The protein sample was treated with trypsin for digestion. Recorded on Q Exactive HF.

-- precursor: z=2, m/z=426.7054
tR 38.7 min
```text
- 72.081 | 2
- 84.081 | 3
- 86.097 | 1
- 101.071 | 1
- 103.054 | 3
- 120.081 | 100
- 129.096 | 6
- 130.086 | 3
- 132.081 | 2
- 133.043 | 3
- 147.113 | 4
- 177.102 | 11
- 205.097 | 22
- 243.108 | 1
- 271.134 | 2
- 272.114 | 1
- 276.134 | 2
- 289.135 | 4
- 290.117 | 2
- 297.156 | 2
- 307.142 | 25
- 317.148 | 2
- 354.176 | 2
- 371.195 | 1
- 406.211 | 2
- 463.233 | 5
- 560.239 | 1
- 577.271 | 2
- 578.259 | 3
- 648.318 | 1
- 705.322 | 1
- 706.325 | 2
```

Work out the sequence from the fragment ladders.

The precursor appears at m/z 426.7054 with charge 2+; its neutral mass is 851.396 Da.

y-ion series, C-terminus onward, starting at 19.018 (water plus a proton):
y1 147.113: +128.095 = K
y2 307.142: +160.029 = C(+57.02)
y3 406.211: +99.069 = V
y4 463.233: +57.022 = G
y5 577.271: +114.038 = N
y6 648.318: +71.047 = A
y7 705.322: +57.004 = G
From the last y ion to the whole peptide (MH+): 147.08 = F

Series: b; read from: N-terminus; start: a proton (1.007):
b2 205.097: +204.090 = a gap that may be F + G (this step gives no order)
b3 276.134: +71.037 = A

matched_peptide = FGANGVC[Carbamidomethyl]K; calculated_mass = 851.396 Da.

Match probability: 99%
Matched peaks: y1 +K = 147.113; y2 +C[Carbamidomethyl] = 307.142; y3 +V = 406.211; y4 +G = 463.233; y5 +N = 577.271; y6 +A = 648.318; y7 +G = 705.322; b2 +FG = 205.097; b3 +A = 276.134; y1-NH3 = 130.086; y2-H2O = 289.135; y2-NH3 = 290.117; y5-NH3 = 560.239; a2 = 177.102; int(GAN) = 243.108; V immonium = 72.081; K-NH3 immonium = 84.081; F immonium = 120.081; C(cam) immonium = 133.043